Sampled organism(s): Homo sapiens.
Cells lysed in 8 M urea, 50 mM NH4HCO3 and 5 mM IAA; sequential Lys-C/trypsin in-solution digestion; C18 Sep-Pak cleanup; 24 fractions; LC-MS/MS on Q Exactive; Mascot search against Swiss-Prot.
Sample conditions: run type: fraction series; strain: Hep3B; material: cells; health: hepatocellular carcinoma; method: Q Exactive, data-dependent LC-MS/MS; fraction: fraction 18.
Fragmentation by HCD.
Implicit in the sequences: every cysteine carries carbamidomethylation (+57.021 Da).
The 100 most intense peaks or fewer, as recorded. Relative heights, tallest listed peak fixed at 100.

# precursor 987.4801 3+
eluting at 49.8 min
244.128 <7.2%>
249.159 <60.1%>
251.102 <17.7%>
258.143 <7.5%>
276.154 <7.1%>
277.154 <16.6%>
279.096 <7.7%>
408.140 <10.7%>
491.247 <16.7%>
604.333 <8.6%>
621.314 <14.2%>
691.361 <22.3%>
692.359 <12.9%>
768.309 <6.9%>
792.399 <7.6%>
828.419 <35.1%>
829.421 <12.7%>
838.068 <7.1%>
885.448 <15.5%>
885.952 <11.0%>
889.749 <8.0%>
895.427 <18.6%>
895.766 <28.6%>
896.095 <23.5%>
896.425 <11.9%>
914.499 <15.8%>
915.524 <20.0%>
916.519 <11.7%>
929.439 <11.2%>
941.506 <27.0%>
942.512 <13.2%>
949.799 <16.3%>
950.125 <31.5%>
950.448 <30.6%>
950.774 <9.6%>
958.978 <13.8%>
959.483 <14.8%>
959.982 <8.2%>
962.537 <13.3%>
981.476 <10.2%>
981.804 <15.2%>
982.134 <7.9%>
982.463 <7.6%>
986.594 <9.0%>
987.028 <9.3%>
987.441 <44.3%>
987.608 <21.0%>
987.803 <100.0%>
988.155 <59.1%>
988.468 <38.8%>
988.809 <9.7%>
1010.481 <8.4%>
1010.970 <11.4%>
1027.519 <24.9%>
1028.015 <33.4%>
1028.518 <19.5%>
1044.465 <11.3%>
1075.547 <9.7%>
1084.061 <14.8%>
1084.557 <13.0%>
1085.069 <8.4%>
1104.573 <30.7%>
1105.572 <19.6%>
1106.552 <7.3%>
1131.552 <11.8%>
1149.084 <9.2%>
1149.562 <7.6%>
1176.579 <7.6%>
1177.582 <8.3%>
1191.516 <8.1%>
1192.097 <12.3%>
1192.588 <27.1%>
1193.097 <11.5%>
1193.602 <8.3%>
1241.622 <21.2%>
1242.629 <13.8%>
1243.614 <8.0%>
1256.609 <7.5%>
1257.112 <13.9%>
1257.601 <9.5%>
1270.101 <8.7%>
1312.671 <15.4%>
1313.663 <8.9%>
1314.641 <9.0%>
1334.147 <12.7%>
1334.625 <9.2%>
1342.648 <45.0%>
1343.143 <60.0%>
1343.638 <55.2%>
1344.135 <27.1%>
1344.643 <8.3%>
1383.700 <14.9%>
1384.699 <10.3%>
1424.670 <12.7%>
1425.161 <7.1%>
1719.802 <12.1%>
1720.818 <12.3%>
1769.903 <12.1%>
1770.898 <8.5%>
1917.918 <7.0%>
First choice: LYGDESELHFWTVAAHYLHSLSQEK 99%
Molecular formula: C136H194N34O41; Calculated monoisotopic mass: 2959.4141 Da; Precursor error: +1.5 ppm; Intensity explained: 59%; Bond coverage: 18 of 24; Protein match: WD repeat-containing protein 11 (WDR11, Q9BZH6); Location: 919-943; Residues the ladder does not order: L1-Y2, G3-D4, S6-E7, T12-V13, S22-Q23, E24-K25
Explained peaks: a2 249.159 | y2-H2O 258.143 | y2 276.154 | b2 277.154 | y4 491.247 | y5 604.333 | y10²⁺ 621.314 | y6 691.361 | y6 isotope 692.359 | y14²⁺ 792.399 | y7 828.419 | y7 isotope 829.421 | y15²⁺ 885.448 | y15²⁺ isotope 885.952 | y23³⁺ 895.427 | y23³⁺ isotope 895.766 | y23³⁺ 2nd isotope 896.095 | y23³⁺ 3rd isotope 896.425 | y8 941.506 | y8 isotope 942.512 | y16²⁺ 958.978 | y16²⁺ isotope 959.483 | y16²⁺ 2nd isotope 959.982 | parent-H2O³⁺ 981.476 | parent-H2O³⁺ isotope 981.804 | parent-H2O³⁺ 2nd isotope 982.134 | parent-H2O³⁺ 3rd isotope 982.463 | b17²⁺ 1010.481 | y17²⁺ 1027.519 | y17²⁺ isotope 1028.015 | y17²⁺ 2nd isotope 1028.518 | b9 1044.465 | y18-NH3²⁺ 1075.547 | y18²⁺ 1084.061 | y18²⁺ isotope 1084.557 | y9 1104.573 | y9 isotope 1105.572 | b10 1191.516 | y20²⁺ 1192.097 | y10 1241.622 | y10 isotope 1242.629 | y21²⁺ 1256.609 | y21²⁺ isotope 1257.112 | y11 1312.671 | y11 isotope 1313.663 | b23-H2O²⁺ 1334.147 | b23-NH3²⁺ 1334.625 | y23²⁺ 1342.648 | y23²⁺ isotope 1343.143 | y23²⁺ 2nd isotope 1343.638 | y23²⁺ 3rd isotope 1344.135 | y12 1383.700 | y12 isotope 1384.699 | b15 1719.802 | b15 isotope 1720.818 | y15 1769.903 | y15 isotope 1770.898